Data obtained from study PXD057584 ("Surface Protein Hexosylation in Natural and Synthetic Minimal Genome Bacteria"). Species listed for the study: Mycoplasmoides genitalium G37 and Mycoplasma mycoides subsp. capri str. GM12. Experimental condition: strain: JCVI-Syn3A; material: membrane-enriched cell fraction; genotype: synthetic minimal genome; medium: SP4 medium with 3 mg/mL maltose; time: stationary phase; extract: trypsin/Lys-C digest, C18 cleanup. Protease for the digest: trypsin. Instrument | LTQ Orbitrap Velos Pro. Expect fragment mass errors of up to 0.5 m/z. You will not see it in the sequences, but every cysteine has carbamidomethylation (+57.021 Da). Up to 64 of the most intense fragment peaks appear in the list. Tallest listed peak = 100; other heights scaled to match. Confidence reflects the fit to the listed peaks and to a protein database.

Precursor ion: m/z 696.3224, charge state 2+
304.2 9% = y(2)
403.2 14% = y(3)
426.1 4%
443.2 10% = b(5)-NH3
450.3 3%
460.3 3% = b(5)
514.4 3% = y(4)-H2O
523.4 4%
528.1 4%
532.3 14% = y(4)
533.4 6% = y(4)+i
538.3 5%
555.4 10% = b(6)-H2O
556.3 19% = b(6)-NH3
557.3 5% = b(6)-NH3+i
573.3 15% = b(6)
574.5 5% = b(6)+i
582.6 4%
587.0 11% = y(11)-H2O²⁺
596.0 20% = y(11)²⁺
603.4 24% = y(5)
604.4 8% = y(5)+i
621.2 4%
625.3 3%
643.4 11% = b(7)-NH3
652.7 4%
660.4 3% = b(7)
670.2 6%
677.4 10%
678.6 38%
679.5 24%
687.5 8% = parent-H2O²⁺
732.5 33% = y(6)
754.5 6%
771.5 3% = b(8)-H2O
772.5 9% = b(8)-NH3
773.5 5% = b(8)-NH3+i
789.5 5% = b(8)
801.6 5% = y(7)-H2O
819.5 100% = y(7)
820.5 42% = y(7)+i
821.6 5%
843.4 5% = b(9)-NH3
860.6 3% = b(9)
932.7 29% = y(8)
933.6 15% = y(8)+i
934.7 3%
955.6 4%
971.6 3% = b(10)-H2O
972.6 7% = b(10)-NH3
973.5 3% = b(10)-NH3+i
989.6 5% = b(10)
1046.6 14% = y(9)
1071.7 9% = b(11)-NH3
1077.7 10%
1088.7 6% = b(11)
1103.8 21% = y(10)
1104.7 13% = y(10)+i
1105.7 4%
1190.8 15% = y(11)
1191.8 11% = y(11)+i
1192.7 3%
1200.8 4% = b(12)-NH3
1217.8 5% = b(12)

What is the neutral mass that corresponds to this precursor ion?
Mass (neutral) 1390.630 Da, computed as (m/z − 1.00728) × 2.

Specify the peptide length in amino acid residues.
A total of 13 residues.

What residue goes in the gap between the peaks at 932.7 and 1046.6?
The match is asparagine (N): gap 113.9, residue mass 114.0.

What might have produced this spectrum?
SNSGNLSEAEVER
Posterior probability: 0.99

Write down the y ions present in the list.
y2, y3, y4, y5, y6, y7, y8, y9, y10 and y11.

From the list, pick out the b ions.
b5, b6, b7, b8, b9, b10, b11 and b12.